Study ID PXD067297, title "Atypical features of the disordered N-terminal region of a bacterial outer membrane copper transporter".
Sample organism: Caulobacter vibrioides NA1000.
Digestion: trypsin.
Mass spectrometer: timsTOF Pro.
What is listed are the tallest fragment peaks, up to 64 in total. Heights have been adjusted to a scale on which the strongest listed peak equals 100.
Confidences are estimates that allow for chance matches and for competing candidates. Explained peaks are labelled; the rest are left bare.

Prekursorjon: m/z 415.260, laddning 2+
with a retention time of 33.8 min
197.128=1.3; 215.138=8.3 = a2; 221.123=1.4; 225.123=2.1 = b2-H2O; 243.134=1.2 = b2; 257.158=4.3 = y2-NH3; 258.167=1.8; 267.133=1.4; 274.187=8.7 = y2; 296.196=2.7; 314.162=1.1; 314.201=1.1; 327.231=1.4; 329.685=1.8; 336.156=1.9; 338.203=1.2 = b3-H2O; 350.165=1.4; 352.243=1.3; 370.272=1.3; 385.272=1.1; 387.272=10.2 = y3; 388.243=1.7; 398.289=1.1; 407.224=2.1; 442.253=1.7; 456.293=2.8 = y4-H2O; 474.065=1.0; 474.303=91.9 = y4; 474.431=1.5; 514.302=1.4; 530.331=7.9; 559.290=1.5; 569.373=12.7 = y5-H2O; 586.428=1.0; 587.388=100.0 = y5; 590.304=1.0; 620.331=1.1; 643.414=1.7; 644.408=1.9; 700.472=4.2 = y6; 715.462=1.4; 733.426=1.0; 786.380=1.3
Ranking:
  EILSIVR | high, 99%
Mods: none; Theoretical neutral mass: 828.5069 Da; Share of listed intensity explained: 83%; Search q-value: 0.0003; Source protein: 2-oxoglutarate dehydrogenase E1 component (sucA, A0A0H3C4B5); Residues: 186-192; Neutral mass: 828.505 Da; Residues the ladder does not order: V6-R7